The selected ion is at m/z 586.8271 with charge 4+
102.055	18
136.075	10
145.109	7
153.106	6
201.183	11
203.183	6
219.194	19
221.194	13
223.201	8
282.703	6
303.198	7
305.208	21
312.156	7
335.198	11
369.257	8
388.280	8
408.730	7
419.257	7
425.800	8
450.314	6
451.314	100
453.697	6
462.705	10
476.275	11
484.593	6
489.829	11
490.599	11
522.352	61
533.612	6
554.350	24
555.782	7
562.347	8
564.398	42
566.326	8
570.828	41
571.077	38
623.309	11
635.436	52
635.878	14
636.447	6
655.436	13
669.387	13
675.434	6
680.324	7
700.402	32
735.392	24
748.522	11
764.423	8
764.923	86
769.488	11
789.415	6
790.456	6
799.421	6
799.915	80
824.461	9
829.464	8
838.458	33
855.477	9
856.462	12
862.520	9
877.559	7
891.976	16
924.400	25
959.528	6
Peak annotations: immonium E (102.055); immonium Y (136.075); y3-CH4SO(2+) (303.198); y3(2+) (335.198); b1(2+) (369.257); y4(2+) (408.730); b2(2+) (425.800); y1 (451.314); b3(2+) (489.829); y2 (522.352); b4(2+) (554.350); p-CH4SO(4+) (570.828); p-CH4SO(4+) M+1 (571.077); b5(2+) (635.878); y3 (669.387); b6(2+) (700.402); b7(2+) (764.923); y4-NH3 (799.421); b8(2+) (838.458)
Shortlist:
  (itraq8)-K(itraq8)LQEYEEFM(ox)AK(itraq8) - confident
Modifications: an iTRAQ 8-plex tag on the N-terminus, an iTRAQ 8-plex tag on K1, oxidation on M9 and an iTRAQ 8-plex tag on K11 | Cleavages seen: 10 of 10 | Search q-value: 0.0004 | Neutral mass: 2343.279 Da | Residues whose order the peaks leave open: none

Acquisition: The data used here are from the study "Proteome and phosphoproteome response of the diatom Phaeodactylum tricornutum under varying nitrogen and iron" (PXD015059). The material is from Phaeodactylum tricornutum. Sample conditions: material: cells. Enzyme: trypsin. Instrument of acquisition: LTQ Orbitrap Velos.